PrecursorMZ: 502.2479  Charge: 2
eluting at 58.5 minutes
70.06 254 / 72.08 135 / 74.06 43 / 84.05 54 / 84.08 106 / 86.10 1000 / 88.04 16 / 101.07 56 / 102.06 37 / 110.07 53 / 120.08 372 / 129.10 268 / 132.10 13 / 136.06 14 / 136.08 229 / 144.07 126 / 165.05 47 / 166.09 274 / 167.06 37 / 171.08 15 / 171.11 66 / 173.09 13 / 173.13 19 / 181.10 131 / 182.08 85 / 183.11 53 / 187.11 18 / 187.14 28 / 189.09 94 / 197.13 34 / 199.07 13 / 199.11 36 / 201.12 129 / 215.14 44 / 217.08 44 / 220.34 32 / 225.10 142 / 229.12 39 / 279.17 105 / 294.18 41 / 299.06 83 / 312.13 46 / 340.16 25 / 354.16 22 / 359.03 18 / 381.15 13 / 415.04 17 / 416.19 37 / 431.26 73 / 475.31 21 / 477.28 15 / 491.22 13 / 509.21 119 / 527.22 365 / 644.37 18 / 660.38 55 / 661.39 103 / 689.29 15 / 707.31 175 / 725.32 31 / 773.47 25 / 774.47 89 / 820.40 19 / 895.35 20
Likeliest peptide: SHSSQPTLF, firm
Modifications: none; Molecular formula: C44H66N12O15; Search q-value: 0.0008; Source protein: GRB2-associated-binding protein 2 (GAB2, Q9UQC2); Precursor neutral mass: 1002.481 Da
Explained peaks: 70.06 is immonium P | 74.06 is immonium T | 84.05 is immonium Q-17 | 86.10 is immonium L/I | 101.07 is immonium Q | 110.07 is immonium H | 120.08 is immonium F | 166.09 is y1 | 171.11 is int. PT-28 | 181.10 is int. PT-18 | 187.14 is int. TL-28 | 197.13 is int. TL-18 | 199.11 is int. PT | 215.14 is int. TL | 225.10 is b2 | 279.17 is y2 | 312.13 is b3 | 354.16 is b7-18(2+) | 381.15 is b4-18 | 477.28 is y4 | 509.21 is b5-18 | 527.22 is b5 | 707.31 is b7-18 | 725.32 is b7 | 820.40 is b8-18

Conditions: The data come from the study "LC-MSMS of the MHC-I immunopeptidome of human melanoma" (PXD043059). Source organism: Homo sapiens. Sample conditions: extract: MHC class I immunoprecipitated peptides. The peptides under study were measured in the absence of a protease digestion step. For these measurements the instrument was orbitrap.